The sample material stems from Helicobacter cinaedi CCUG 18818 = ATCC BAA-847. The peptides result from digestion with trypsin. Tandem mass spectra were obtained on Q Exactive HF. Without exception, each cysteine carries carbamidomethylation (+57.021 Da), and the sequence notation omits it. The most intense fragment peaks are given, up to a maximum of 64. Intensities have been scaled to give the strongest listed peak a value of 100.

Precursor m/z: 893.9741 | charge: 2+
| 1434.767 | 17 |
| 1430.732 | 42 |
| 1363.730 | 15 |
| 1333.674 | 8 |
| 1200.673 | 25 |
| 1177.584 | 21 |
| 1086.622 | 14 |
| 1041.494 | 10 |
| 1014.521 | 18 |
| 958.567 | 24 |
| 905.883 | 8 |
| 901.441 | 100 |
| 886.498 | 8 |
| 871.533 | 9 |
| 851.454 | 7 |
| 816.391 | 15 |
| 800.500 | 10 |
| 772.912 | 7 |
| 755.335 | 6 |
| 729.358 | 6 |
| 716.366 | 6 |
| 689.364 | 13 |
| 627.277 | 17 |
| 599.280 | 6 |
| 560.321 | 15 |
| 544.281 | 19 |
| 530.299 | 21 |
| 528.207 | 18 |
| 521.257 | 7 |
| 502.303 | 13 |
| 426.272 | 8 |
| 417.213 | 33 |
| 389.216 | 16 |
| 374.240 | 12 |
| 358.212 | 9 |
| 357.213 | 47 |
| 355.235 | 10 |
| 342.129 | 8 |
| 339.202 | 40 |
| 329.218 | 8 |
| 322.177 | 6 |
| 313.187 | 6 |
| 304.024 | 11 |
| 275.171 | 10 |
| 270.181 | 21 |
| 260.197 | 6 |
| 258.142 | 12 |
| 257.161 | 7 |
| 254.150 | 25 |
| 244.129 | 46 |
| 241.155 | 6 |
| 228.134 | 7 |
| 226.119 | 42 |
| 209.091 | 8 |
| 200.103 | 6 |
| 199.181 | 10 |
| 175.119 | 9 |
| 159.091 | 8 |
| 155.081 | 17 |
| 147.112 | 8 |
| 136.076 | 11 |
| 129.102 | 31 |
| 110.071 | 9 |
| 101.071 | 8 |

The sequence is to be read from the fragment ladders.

The precursor at m/z 893.9741, charge 2+, has a neutral mass of 1785.934 Da.

y series from the C-terminal end, starting value H2O + H+ (19.018):
y1 147.112: +128.094 = K
y2 275.171: +128.059 = Q
y3 374.240: +99.069 = V
y4 560.321: +186.081 = W
y5 689.364: +129.043 = E
y7 901.441: +212.077 = possibly D + P
y8 1014.521: +113.080 = L/I
y9 1177.584: +163.063 = Y
y? 1333.674: +156.090 = possibly R, or G + V
y? 1430.732: +97.058 = P
MH+ exceeds the last y ion by 356.21, corresponding to residues left unassigned

b ladder from the N-terminus, baseline proton = 1.007:
b2 244.129: +243.122 = possibly D + K, or R + S
b3 357.213: +113.084 = L/I
b? 886.498: +529.285 = residues left unassigned

From these steps alone: [243.122 Da]LP[156.090 Da]YL[212.077 Da]EWVQK. L = Leu or Ile.

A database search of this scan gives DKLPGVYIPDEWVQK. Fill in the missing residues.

243.122 Da is DK, whose residues add up to 243.122.
156.090 Da is GV, whose residues add up to 156.090.
212.077 Da is PD, whose residues add up to 212.080.
Whole peptide: calculated 1785.930 Da, measured 1785.934.

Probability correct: 99%
Fragment assignments:
| m/z | ion |
|---|---|
| 901.441 | y7 |
| 357.213 | b3 |
| 244.129 | b2 |
| 1430.732 | y12 |
| 226.119 | b2-18 |
| 339.202 | b3-18 |
| 417.213 | int PGVY |
| 129.102 | y1-18 |
| 254.150 | int PGV |
| 530.299 | int PGVYI |
| 1177.584 | y9 |
| 528.207 | int PDEW |
| 1014.521 | y8 |
| 627.277 | int PDEWV |
| 155.081 | int PG |
| 560.321 | y4 |
| 689.364 | y5 |
| 374.240 | y3 |
| 258.142 | y2-17 |
| 136.076 | imm(Y) |
| 275.171 | y2 |
| 342.129 | int PDE |
| 147.112 | y1 |
| 329.218 | a3 |
| 101.071 | imm(Q) |
| 886.498 | b8 |
| 159.091 | imm(W) |
| 1333.674 | y11 |
| 228.134 | int VQ |
| 257.161 | y2-18 |
| 755.335 | int PDEWVQ |